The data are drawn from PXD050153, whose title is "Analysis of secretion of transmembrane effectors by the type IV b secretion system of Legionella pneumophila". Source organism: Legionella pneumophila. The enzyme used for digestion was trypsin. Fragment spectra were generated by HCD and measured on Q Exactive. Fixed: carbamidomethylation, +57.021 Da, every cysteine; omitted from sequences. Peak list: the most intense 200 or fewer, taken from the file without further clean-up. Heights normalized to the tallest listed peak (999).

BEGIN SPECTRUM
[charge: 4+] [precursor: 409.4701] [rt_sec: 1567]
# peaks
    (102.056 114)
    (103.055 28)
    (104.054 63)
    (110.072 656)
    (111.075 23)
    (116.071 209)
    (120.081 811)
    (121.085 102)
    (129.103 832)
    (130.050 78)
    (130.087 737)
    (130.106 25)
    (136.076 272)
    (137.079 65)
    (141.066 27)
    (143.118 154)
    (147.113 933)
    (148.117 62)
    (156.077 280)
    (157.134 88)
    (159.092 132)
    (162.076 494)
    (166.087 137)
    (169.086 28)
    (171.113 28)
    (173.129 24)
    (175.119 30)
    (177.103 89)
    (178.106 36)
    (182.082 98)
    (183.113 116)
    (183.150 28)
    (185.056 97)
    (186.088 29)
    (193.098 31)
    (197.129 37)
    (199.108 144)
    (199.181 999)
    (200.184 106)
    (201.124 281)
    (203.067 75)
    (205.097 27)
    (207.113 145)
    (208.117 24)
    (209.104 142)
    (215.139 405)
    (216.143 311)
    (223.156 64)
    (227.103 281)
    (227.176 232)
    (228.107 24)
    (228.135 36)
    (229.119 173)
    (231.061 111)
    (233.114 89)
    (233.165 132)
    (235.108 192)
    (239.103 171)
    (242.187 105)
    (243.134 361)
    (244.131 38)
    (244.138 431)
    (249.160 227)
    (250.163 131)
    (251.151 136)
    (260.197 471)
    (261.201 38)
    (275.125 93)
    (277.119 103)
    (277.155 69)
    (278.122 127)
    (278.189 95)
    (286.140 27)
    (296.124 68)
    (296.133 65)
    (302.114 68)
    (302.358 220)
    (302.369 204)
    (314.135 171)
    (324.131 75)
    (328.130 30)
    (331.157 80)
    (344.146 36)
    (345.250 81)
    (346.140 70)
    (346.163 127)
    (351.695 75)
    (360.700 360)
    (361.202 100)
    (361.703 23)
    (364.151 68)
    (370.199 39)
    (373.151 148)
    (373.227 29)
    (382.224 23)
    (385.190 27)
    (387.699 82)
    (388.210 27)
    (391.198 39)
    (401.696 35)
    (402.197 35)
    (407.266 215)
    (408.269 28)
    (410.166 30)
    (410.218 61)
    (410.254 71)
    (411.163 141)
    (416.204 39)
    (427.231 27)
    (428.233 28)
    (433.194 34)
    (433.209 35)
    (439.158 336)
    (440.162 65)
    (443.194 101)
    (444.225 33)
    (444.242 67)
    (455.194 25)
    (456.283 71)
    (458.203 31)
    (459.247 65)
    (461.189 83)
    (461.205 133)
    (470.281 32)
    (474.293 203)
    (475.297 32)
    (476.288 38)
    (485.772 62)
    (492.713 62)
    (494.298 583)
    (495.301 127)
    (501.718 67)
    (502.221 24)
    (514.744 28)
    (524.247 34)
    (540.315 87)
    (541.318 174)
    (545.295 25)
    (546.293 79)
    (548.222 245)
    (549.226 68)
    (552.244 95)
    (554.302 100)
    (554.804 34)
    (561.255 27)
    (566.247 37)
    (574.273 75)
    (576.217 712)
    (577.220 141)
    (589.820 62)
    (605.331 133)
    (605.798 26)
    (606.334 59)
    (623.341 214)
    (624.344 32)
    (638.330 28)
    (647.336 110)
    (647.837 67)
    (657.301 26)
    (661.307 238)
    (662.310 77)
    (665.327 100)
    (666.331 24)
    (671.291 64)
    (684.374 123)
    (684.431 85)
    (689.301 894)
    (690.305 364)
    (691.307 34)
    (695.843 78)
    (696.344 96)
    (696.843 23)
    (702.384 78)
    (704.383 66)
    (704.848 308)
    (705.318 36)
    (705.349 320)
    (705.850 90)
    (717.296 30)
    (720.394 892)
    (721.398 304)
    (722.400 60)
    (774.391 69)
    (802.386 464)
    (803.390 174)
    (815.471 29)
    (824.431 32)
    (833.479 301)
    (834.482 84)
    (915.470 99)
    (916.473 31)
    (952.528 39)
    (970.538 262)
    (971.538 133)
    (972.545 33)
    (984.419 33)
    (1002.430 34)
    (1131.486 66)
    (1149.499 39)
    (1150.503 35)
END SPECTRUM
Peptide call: IIDDAHHLPESFIK
Reliability: near certain
Mods: none
Chemical formula: C75H115N19O22
Calculated mass: 1633.8464 Da
Precursor mass error: +3.0 ppm
Intensity explained: 58%
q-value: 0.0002
Neutral mass: 1633.851 Da
Termini: one end was not made by the enzyme
What each peak is: y(1) = 147.113, y(2) = 260.197, y(3) = 407.266, y(4) = 494.298, y(5) = 623.341, y(6) = 720.394, y(6)++ = 360.700, y(7) = 833.479, y(8) = 970.538, y(8)++ = 485.772, y(9)++ = 554.302, y(10)++ = 589.820, y(11)++ = 647.336, y(12)++ = 704.848, b(2) = 227.176, b(6) = 665.327, b(7) = 802.386, b(7)++ = 401.696, b(8) = 915.470, y(1)-H2O = 129.103, y(1)-NH3 = 130.087, y(2)-H2O = 242.187, y(4)-H2O = 476.288, y(5)-H2O = 605.331, y(6)-H2O = 702.384, y(6)-H2O++ = 351.695, y(7)-H2O = 815.471, y(8)-H2O = 952.528, y(9)-H2O++ = 545.295, y(11)-H2O++ = 638.330, y(12)-H2O++ = 695.843, b(11)-H2O++ = 605.798, a(2) = 199.181, a(7) = 774.391, PE-CO internal = 199.108, ID-CO internal = 201.124, DD-CO internal = 203.067, SF-CO internal = 207.113, AH internal = 209.104, HL-CO internal = 223.156, PE internal = 227.103, ID internal = 229.119, DD internal = 231.061, SF internal = 235.108, HL internal = 251.151, HH internal = 275.125, PES-H2O internal = 296.124, PES internal = 314.135, DAH internal = 324.131, IDD internal = 344.146, ESF-H2O internal = 346.140, AHH internal = 346.163, ESF internal = 364.151, HHL internal = 388.210, DDAH internal = 439.158, AHHL internal = 459.247, DAHH internal = 461.189, PESF internal = 461.205, imm(E) = 102.056, imm(H) = 110.072, imm(F) = 120.081, imm(H) 13C = 111.075, imm(F) 13C = 121.085, y(1)-H2O 13C = 130.106, y(1) 13C = 148.117, a(2) 13C = 200.184, SF-CO internal 13C = 208.117, PE internal 13C = 228.107, y(2) 13C = 261.201, y(6)++ 13C = 361.202, y(6)++ 13C2 = 361.703, b(7)++ 13C = 402.197, y(3) 13C = 408.269, DDAH internal 13C = 440.162, y(4) 13C = 495.301, y(9)++ 13C = 554.804, y(5)-H2O 13C = 606.334, y(5) 13C = 624.344, y(11)++ 13C = 647.837, b(6) 13C = 666.331, y(12)-H2O++ 13C = 696.344, y(12)-H2O++ 13C2 = 696.843, y(12)++ 13C = 705.349, y(12)++ 13C2 = 705.850, y(6) 13C = 721.398, y(6) 13C2 = 722.400, b(7) 13C = 803.390, y(7) 13C = 834.482, b(8) 13C = 916.473, y(8) 13C = 971.538, y(8) 13C2 = 972.545